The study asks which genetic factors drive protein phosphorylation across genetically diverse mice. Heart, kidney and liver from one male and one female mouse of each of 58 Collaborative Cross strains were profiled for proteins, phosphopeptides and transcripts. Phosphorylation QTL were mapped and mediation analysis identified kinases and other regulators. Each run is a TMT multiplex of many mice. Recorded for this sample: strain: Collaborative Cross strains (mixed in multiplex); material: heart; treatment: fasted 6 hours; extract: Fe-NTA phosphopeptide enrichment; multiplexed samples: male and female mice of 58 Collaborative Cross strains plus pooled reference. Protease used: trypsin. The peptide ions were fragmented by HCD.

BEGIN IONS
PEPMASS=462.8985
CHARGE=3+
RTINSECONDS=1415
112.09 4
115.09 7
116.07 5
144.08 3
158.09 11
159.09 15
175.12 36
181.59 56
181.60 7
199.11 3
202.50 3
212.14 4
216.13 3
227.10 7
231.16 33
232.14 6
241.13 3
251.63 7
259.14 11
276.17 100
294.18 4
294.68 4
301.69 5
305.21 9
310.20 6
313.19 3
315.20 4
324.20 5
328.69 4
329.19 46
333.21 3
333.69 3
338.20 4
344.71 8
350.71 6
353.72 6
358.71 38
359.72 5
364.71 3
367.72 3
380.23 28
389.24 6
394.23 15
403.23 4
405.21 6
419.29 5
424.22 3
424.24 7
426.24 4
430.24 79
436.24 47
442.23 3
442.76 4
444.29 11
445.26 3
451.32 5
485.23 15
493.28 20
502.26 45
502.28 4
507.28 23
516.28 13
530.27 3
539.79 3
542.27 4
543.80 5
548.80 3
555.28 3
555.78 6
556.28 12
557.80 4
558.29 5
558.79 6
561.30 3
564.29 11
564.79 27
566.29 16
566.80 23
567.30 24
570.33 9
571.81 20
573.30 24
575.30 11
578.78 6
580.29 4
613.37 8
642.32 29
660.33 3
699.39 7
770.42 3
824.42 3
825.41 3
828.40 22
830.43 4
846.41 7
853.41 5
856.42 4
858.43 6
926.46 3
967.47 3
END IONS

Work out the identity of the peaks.
175.12 y1; 276.17 y2; 405.21 y3; 502.26 y4; 251.63 y4++; 573.30 y5; 231.16 b1++; 324.20 b2++; 158.09 y1-NH3; 259.14 y2-NH3; 485.23 y4-NH3; 555.28 y5-H2O; 642.32 y6-H3PO4; 828.40 y7-H3PO4; 315.20 b2-H2O++; 358.71 b3-H3PO4++; 394.23 b4-H3PO4++; 442.76 b5-H3PO4++; 507.28 b6-H3PO4++; 557.80 b7-H3PO4++; 430.24 prec-H3PO4+++; 199.11 internal PE-CO; 227.10 internal PE; 112.09 imm(R-NH3); 159.09 imm(W); 305.21 intact tag

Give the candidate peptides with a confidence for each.
[TMTpro]-RWS[Phospho]APETR, 0.99